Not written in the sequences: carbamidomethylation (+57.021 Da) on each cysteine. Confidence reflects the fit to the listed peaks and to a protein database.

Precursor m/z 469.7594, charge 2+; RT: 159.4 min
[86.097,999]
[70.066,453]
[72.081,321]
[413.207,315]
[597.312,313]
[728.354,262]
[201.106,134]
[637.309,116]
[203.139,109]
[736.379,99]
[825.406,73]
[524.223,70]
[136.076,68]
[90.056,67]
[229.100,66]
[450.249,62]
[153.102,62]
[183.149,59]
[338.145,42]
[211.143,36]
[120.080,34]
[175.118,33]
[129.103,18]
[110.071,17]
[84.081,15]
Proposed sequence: AEHWIVLA
Reliability: 99%
Modifications: none
Chemical formula: C45H67N11O11
Precursor mass error: +2.2 ppm
Matched intensity: 48%
Backbone bonds with an ion: 5 of 7
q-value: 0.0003
Protein match: PqqA binding protein 1 (pqqD1, Q88QV7)
Location: 84-91
Neutral mass: 937.504 Da
Stretches of unproven order: A1-H3
Ion assignments:
y1 90.056
y2 203.139
b3 338.145
b4 524.223
b5 637.309
b6 736.379
immonium V 72.081
immonium L/I 86.097
immonium H 110.071
Probable co-eluting peptide: LPMFFQR, charge 2, m/z 469.75; its peaks: y1 175.118, b2 211.143, y3 450.249, y4 597.312, y5 728.354, y6 825.406

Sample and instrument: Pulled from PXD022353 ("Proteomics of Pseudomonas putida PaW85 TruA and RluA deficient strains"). The sample was prepared from Pseudomonas putida KT2440. Recorded for this sample: strain: PaW85 (KT2440 isogenic); material: whole cells; genotype: wild type; medium: M9 glucose + casamino acids; time: mid-log phase. The protease here was trypsin. Spectra from LTQ Orbitrap XL.